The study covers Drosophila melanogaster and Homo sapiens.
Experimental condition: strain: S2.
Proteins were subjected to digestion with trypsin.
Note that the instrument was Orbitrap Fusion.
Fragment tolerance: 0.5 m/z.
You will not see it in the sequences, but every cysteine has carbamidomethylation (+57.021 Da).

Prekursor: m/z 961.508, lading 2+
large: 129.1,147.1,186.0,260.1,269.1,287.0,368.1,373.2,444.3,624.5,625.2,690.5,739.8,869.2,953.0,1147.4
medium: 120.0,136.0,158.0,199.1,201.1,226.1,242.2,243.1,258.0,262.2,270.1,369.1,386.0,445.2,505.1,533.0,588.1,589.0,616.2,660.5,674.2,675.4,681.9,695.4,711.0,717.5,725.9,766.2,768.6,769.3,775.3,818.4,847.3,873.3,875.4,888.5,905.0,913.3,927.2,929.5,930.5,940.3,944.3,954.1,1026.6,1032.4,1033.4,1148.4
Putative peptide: NATVFNKDTEQMVAILK (prob. 0.99)
Elemental formula: C84H140N22O27S; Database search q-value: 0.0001; Observed mass: 1921.001 Da
Peak assignments: 120.0 = imm F | 147.1 = y1 | 158.0 = a2 | 186.0 = b2 | 260.1 = y2 | 269.1 = b3-H2O | 287.0 = b3 | 368.1 = b4-H2O | 373.2 = y3 | 386.0 = b4 | 444.3 = y4 | 445.2 = y4 isotope | 505.1 = a5 | 533.0 = b5 | 674.2 = y6 | 695.4 = y12++ | 739.8 = b13++ | 775.3 = b7 | 818.4 = y14++ | 873.3 = b8-NH3 | 888.5 = b16++ | 1032.4 = y9 | 1033.4 = y9 isotope | 1147.4 = y10